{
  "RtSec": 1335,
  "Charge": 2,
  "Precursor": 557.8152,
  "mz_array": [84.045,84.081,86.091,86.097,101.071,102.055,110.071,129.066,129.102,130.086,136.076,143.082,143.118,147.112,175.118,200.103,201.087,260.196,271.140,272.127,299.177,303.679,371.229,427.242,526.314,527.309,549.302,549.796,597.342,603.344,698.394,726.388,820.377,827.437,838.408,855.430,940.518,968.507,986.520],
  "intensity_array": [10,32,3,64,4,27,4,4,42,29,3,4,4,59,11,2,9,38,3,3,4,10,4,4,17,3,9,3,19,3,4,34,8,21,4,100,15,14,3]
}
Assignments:
y(1)	147.112
y(2)	260.196
b(4)	427.242
b(5)	526.314
b(6)	597.342
b(6)++	299.177
b(7)	726.388
b(8)	855.430
b(9)	968.507
y(1)-H2O	129.102
y(1)-NH3	130.086
y(3)-H2O	371.229
y(9)-H2O	940.518
b(8)-NH3	838.408
a(7)	698.394
a(8)	827.437
precursor-NH3++	549.302
int. AQ	200.103
int. AE	201.087
int. AQA	271.140
Imm-E-H2O	84.045
Imm-K-NH3	84.081
Imm-L/I	86.097
Imm-Q	101.071
Imm-E	102.055
Suggested sequence: RAQAVAEEIK
Reliability: 98%
Monoisotopic mass: 1113.6142 Da
Matched intensity: 90%
Cleavages seen: 6 of 9
Order taken from the database: R1-A4

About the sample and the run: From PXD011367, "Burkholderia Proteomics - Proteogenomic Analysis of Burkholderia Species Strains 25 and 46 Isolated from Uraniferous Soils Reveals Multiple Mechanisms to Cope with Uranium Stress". Source organism: Burkholderia sp. H5.7(2011). Sample details: strain: SRS-46; genome: SAMN08567954; material: cells; treatment: uranyl nitrate; dose: 1000 µM uranium; time: 1 day; medium: 4 M medium with 0.04% yeast extract. Proteolysis: trypsin. The instrument in this experiment was Q Exactive.